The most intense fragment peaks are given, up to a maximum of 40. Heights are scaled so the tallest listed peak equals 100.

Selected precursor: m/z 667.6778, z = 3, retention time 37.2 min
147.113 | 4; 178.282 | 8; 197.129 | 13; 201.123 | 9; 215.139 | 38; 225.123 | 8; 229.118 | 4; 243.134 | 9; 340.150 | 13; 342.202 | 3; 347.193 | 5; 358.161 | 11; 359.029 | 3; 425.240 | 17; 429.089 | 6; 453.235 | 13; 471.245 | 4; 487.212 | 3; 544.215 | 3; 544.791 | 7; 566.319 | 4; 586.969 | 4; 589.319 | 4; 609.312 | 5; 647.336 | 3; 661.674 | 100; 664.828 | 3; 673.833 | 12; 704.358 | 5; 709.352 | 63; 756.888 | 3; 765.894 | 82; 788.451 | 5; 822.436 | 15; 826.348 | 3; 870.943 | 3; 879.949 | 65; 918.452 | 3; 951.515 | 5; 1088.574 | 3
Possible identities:
  EIDILAEEHYAKLEAEK	confident, 99%
Calculated mass: 2000.0102 Da
Precursor error: +0.7 ppm
Bond coverage: 12 of 16
Order not fixed by the main ion series: E1-I2, A11-K12, L13-E14, A15-E16
Fragment annotation: 147.11: y1, 347.19: y3, 589.32: y5, 788.45: y7, 951.52: y8, 1088.57: y9, 544.79: y9(2+), 609.31: y10(2+), 673.83: y11(2+), 709.35: y12(2+), 765.89: y13(2+), 822.44: y14(2+), 879.95: y15(2+), 586.97: y15(3+), 243.13: b2, 358.16: b3, 471.25: b4, 664.83: y11-H2O(2+), 756.89: y13-H2O(2+), 870.94: y15-H2O(2+), 225.12: b2-H2O, 340.15: b3-H2O, 453.24: b4-H2O, 566.32: b5-H2O, 215.14: a2, 661.67: parent-H2O(3+), 201.12: ID-CO internal, 229.12: ID internal, 342.20: IDI internal

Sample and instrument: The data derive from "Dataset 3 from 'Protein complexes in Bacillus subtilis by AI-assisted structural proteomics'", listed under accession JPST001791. Taxonomy: Bacillus subtilis subsp. subtilis str. 168. Proteins were proteolysed with trypsin. Instrument | Orbitrap Fusion Lumos.